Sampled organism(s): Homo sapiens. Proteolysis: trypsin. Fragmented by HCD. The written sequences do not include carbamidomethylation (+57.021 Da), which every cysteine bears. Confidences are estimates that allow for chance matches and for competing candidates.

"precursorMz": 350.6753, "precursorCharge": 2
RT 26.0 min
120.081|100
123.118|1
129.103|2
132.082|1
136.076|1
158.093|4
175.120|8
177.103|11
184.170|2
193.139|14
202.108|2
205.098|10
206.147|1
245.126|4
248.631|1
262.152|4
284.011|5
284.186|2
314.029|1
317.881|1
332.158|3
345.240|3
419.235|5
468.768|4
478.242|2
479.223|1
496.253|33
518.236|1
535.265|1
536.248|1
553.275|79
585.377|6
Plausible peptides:
- FGFSSR (confidence 0.90)
Modifications: none; Error: +2.9 ppm; Share of listed intensity explained: 83%; Bond coverage: 4 of 5; Protein's organism: Homo sapiens; Measured neutral mass: 699.336 Da; Order not fixed by the main ion series: F3-S4
Ion assignments: 120.081 immonium F; 158.093 y1-NH3; 175.120 y1; 177.103 a2; 205.098 b2; 245.126 y2-NH3; 248.631 y4 2+; 262.152 y2; 332.158 y3-NH3; 478.242 y4-H2O; 479.223 y4-NH3; 496.253 y4; 535.265 y5-H2O; 536.248 y5-NH3; 553.275 y5